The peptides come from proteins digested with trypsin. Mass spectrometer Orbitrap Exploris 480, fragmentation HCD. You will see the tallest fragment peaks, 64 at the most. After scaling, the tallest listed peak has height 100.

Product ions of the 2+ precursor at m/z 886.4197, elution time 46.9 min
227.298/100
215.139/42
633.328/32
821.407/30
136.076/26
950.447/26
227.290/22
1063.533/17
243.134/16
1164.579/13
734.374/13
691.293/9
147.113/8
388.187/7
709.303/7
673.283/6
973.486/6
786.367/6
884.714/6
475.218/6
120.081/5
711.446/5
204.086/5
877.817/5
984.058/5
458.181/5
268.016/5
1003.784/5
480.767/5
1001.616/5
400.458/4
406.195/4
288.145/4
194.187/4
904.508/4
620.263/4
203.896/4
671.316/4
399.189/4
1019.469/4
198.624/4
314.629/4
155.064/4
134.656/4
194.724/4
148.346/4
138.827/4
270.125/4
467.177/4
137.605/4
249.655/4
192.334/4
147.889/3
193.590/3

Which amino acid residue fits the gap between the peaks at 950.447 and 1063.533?
Here the gap is 113.086, a match for leucine or isoleucine (L/I) with its residue mass of 113.084.

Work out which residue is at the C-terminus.
Lysine (K).

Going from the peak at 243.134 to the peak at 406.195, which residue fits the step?
That is a gap of 163.061, so it matches tyrosine (Y) (residue mass 163.063).

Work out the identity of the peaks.
mz,ion
136.08,immonium Y
147.11,y1
215.14,a2
243.13,b2
388.19,b3-18
406.20,b3
467.18,int YSDT
475.22,b4-18
633.33,y5
691.29,b6-18
709.30,b6
734.37,y6
821.41,y7
950.45,y8
1063.53,y9
1164.58,y10

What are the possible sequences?
EIYSDTLESTPM[Oxidation]LEK
P(correct): 99%
Lower-ranked matches: none in contention